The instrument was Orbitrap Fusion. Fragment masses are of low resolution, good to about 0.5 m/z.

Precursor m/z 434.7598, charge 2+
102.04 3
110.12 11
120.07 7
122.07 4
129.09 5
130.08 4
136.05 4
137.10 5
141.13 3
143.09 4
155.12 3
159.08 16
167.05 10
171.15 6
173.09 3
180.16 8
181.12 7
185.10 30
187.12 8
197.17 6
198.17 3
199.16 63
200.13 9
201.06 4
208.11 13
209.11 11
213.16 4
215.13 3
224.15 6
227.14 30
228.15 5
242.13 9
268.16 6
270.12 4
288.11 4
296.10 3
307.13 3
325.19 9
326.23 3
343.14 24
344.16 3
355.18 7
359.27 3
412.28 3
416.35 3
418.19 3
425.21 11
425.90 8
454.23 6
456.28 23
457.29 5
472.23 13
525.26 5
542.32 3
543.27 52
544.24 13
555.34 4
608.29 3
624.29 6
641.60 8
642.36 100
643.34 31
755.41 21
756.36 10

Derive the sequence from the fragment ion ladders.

The 2+ precursor at m/z 434.7598 corresponds to a neutral mass of 867.505 Da.

y ions, from the C-terminus, starting at water plus a proton (19.018):
y? 185.10: +166.08 = an unread stretch
y? 343.14: +158.04 = perhaps A + S, or G + T (order unknown)
y? 472.23: +129.09 = E
y? 543.27: +71.04 = A
y? 642.36: +99.09 = V
y? 755.41: +113.05 = L/I
Gap between the last y ion and the whole peptide (MH+): 113.10 = L/I

Combined: LLVAE[158.04 Da][166.08 Da]. These steps give only the mass of each gap. Read L as L or I.

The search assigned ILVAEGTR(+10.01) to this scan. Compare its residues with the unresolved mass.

The gap of 158.04 is GT, calculated 158.069.
The gap of 166.08 is R(+10.01), calculated 166.109.
The peptide's calculated mass is 867.505 Da.

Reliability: confident
Assignments: y1-H2O 167.05 | y1 185.10 | a2 199.16 | b2 227.14 | y2-H2O 268.16 | y3-H2O 325.19 | y3 343.14 | y4-H2O 454.23 | y4 472.23 | y5-H2O 525.26 | y5 543.27 | y5 isotope 544.24 | a6 555.34 | y6-H2O 624.29 | y6 642.36 | y6 isotope 643.34 | y7 755.41 | y7 isotope 756.36